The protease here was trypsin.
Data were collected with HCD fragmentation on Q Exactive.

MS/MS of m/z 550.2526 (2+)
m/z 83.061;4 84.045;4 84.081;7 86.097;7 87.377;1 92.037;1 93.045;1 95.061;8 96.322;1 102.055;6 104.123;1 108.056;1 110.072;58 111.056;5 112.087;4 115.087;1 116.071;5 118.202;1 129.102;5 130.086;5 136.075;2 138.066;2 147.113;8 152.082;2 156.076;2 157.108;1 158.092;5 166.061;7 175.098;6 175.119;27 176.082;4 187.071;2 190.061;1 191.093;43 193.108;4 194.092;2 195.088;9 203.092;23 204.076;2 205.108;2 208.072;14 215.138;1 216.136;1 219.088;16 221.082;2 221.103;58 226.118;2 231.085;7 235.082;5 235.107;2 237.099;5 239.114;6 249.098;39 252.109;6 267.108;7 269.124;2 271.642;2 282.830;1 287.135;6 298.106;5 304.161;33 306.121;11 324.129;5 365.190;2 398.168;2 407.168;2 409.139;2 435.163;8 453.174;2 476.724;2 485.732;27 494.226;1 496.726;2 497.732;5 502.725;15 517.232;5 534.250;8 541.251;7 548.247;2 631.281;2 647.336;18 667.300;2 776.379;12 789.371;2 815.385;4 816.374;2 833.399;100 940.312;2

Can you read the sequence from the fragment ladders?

Precursor m/z = 550.2526, charge = 2+, neutral mass = 1098.491 Da.

y series, C-terminal residue first, counted from water plus a proton (19.018):
y1 175.119: +156.101 = R
y2 304.161: +129.042 = E
y4 534.250: +230.089 = a gap, perhaps E + T, or M + V
y5 647.336: +113.086 = L/I
y6 776.379: +129.043 = E
y7 833.399: +57.020 = G
How far from the last y ion to MH+? 266.10 = a gap, perhaps E + H

We read the b series from the N-terminus, starting from a proton (1.007):
b2 267.108: +266.101 = a gap, perhaps E + H
b3 324.129: +57.021 = G
b4 453.174: +129.045 = E
b6 667.300: +214.126 = a gap, perhaps L/I + T
The gap from the last b ion to the whole peptide (MH+, less water) is 414.19, which corresponds to an unresolved gap

Joining the ladders at b 667.300 and y 534.250: 101.04 = T
Joining the ladders at b 667.300 and y 304.161: 129.04 = E

These steps get as far as [266.101]GELTEER, leaving the gaps open. L stands for leucine or isoleucine, which have the same mass.

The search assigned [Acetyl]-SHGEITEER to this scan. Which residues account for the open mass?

266.101: [Acetyl]-SH, 266.102 by calculation
The peptide's calculated mass is 1098.494 Da.

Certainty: probable
Matched peaks:
833.399	y(7)
110.072	H immonium
249.098	b(2)-H2O
304.161	y(2)
175.119	y(1)
485.732	y(8)^2
647.336	y(5)
776.379	y(6)
306.121	b(3)-H2O
195.088	int. HG
534.250	y(4)
435.163	b(4)-H2O
267.108	b(2)
86.097	L/I immonium
541.251	prec-H2O^2
239.114	a(2)
102.055	a(1)
287.135	y(2)-NH3
324.129	b(3)
158.092	y(1)-NH3
815.385	y(7)-H2O
84.045	E-H2O immonium
112.087	R-NH3 immonium
816.374	y(7)-NH3
453.174	b(4)
667.300	b(6)
476.724	y(8)-H2O^2
187.071	int. GE
548.247	b(5)-H2O
215.138	int. IT
157.108	y(1)-H2O